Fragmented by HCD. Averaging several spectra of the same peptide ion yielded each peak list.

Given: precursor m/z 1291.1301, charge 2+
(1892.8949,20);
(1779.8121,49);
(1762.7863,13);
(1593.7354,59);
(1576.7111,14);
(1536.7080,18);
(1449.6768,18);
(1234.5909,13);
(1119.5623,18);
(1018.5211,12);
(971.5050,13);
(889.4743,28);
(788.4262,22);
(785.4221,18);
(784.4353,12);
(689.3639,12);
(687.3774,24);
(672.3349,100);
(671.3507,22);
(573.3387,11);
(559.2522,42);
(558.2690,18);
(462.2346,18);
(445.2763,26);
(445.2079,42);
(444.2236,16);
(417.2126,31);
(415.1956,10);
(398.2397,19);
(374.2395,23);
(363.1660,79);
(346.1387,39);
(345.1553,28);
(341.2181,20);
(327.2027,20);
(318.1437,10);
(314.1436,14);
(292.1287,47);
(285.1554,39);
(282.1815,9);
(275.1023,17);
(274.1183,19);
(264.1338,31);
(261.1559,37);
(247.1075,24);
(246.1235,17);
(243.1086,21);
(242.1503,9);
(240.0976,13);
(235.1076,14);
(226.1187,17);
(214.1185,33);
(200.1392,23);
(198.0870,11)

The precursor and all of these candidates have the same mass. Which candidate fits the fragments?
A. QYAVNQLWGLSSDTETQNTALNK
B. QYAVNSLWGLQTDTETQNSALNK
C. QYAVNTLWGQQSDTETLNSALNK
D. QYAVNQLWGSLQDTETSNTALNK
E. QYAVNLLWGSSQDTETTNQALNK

Option E. The number of matched b and y ions is 11 for A, 7 for B, 6 for C, 6 for D and 19 for E.

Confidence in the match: 99%
Matched peaks: 672.3349 is b6-NH3+ | 363.1660 is b3+ | 1593.7354 is y15+ | 1779.8121 is y16+ | 292.1287 is b2+ | 445.2079 is b4-NH3+ | 559.2522 is b5-NH3+ | 346.1387 is b3-NH3+ | 285.1554 is int. AVN | 261.1559 is y2+ | 214.1185 is int. VN | 264.1338 is a2+ | 889.4743 is y8+ | 345.1553 is b3-H2O+ | 445.2763 is y4+ | 687.3774 is y6+ | 374.2395 is y3+ | 788.4262 is y7+ | 671.3507 is b6-H2O+ | 243.1086 is int. NQ | 341.2181 is int. NLL | 1892.8949 is y17+ | 327.2027 is int. VNL | 274.1183 is b2-H2O+ | 398.2397 is int. AVNL | 1449.6768 is y13+ | 558.2690 is b5-H2O+ | 1119.5623 is y10+ | 1536.7080 is y14+ | 462.2346 is b4+ | 785.4221 is b7-NH3+ | 275.1023 is b2-NH3+ | 444.2236 is b4-H2O+ | 314.1436 is int. NQA | 235.1076 is int. YA | 1576.7111 is y15-NH3+ | 1234.5909 is y11+ | 1762.7863 is y16-NH3+ | 971.5050 is b8-NH3+ | 784.4353 is b7-H2O+ | 689.3639 is b6+ | 1018.5211 is y9+ | 573.3387 is y5+ | 415.1956 is int. TNQA